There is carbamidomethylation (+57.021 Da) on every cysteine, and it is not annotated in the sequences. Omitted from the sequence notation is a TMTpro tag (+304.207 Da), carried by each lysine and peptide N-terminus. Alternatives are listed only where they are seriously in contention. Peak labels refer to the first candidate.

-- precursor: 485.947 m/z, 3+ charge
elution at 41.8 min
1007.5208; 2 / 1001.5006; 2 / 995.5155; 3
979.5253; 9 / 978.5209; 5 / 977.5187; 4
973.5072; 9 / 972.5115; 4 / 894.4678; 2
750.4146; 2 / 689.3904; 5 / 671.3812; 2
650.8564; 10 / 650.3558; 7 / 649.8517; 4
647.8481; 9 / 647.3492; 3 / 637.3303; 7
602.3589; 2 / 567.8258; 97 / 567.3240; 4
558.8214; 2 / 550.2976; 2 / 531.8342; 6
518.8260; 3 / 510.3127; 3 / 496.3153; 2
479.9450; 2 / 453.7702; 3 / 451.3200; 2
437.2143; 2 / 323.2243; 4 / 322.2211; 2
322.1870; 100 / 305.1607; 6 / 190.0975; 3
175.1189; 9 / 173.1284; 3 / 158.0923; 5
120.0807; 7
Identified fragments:
322.1870 y2
567.8258 b8(2+)
175.1189 y1
637.3303 y5
120.0807 immonium F
305.1607 y2-17
689.3904 b4-17
158.0923 y1-17
453.7702 b6(2+)
510.3127 b7(2+)
995.5155 y9
750.4146 y6
894.4678 y8
437.2143 y3
602.3589 b3-17
558.8214 b8-18(2+)
550.2976 y4
479.9450 prec-18(3+)
First choice: RTGSISLDFR
Confidence: high, 99%
PTMs: only the fixed ones; Elemental formula: C57[13C]7H107N17[15N]2O19; Neutral mass: 1454.819 Da; Residues the ladder does not order: G3-S4

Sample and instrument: The analysed material came from Mus musculus. Sample conditions: extract: streptavidin-enriched biotinylated proteins; fraction: fraction 9. Digested with trypsin. Spectra were acquired by HCD fragmentation.